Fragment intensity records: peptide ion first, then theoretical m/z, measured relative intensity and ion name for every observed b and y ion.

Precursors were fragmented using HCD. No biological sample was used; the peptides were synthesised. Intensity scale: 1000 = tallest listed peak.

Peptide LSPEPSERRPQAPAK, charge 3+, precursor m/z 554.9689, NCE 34
147.1128|70 y1 / 201.1234|120 b2 / 315.2027|30 y3 / 462.2803|60 y8 2+ / 575.3042|20 b10 2+ / 611.3511|20 y6 / 618.8440|460 y11 2+ / 674.8521|30 b12 2+ /
683.3653|80 y12 2+ / 723.3784|110 b13 2+ / 731.8917|1000 y13 2+ / 758.8970|40 b14 2+ / 775.4077|330 y14 2+ / 923.5533|10 y8

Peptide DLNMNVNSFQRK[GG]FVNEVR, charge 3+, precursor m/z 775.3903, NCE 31
175.1190|90 y1 / 229.1183|250 b2 / 274.1874|130 y2 / 343.1612|270 b3 / 517.2729|50 y4 / 581.3280|40 y8 2+ / 588.2446|30 b5 / 616.3413|60 y5 /
645.3573|70 y9 2+ / 718.8915|110 y10 2+ / 762.4075|260 y11 2+ / 763.4097|170 y6 / 819.4290|770 y12 2+ / 868.9632|440 y13 2+ / 904.4490|30 b14 2+ / 925.9846|1000 y14 2+ /
991.5049|610 y15 2+ / 1048.5264|630 y16 2+

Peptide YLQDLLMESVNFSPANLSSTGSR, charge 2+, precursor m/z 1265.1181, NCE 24
175.1190|40 y1 / 262.1510|50 y2 / 277.1547|30 b2 / 319.1725|90 y3 / 405.2133|50 b3 / 420.2201|100 y4 / 507.2521|160 y5 / 520.2402|90 b4 /
594.2842|310 y6 / 633.3243|210 b5 / 707.3682|110 y7 / 746.4083|230 b6 / 821.4112|120 y8 / 877.4488|170 b7 / 989.5010|1000 y10 / 1006.4914|210 b8 /
1076.5331|800 y11 / 1093.5234|110 b9 / 1127.0444|30 y21 2+ / 1192.5918|30 b10 / 1223.6014|280 y12 / 1306.6348|80 b11 / 1337.6444|640 y13 / 1436.7129|210 y14 /
1453.7031|190 b12 / 1523.7449|460 y15 / 1540.7352|90 b13 / 1652.7875|240 y16 / 1783.8279|250 y17 / 1896.9120|100 y18 / 1935.9520|40 b17

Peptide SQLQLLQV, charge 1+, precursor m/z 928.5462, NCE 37
216.0979|1000 b2 / 246.1448|40 y2 / 329.1819|430 b3 / 359.2289|10 y3 / 457.2405|140 b4 / 570.3246|80 b5 / 683.4086|10 b6

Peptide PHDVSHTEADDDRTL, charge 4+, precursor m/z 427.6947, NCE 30
132.1019|470 y1 / 233.1496|120 y2 / 235.1190|640 b2 / 310.1559|60 y5 2+ / 337.1562|220 b6 2+ / 350.1459|90 b3 / 387.6801|280 b7 2+ / 389.2507|550 y3 /
449.2143|80 b4 / 452.2014|710 b8 2+ / 487.7200|520 b9 2+ / 492.5430|130 b13 3+ / 504.2776|1000 y4 / 536.2463|200 b5 / 545.2334|310 b10 2+ / 619.3046|510 y5 /
734.3315|110 y6

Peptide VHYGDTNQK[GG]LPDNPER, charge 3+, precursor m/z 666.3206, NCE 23
175.1190|20 y1 / 237.1346|220 b2 / 364.1721|160 y6 2+ / 400.1979|60 b3 / 401.2143|50 y3 / 420.7141|50 y7 2+ / 458.2014|10 b8 2+ / 515.2573|80 y4 /
541.7831|30 y8 2+ / 572.2463|50 b5 / 579.2703|220 b9 2+ / 605.8124|40 y9 2+ / 630.2842|30 y5 / 635.8124|590 b10 2+ / 673.2940|20 b6 / 684.3387|10 b11 2+ /
713.3577|40 y11 2+ / 727.3369|1000 y6 / 741.8522|30 b12 2+ / 787.3369|60 b7 / 798.8737|30 b13 2+ / 799.3819|90 y13 2+ / 840.4210|220 y7 / 880.9136|360 y14 2+ /
911.9214|10 b15 2+ / 915.3955|110 b8 / 1082.5588|40 y8 / 1157.5334|20 b9 / 1270.6174|50 b10

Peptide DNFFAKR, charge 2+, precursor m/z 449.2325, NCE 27
175.1190|240 y1 / 230.0771|930 b2 / 261.1634|30 y4 2+ / 303.2139|110 y2 / 334.6976|450 y5 2+ / 374.2510|540 y3 / 377.1456|230 b3 / 391.7190|490 y6 2+ /
521.3195|1000 y4 / 524.2140|20 b4 / 668.3879|570 y5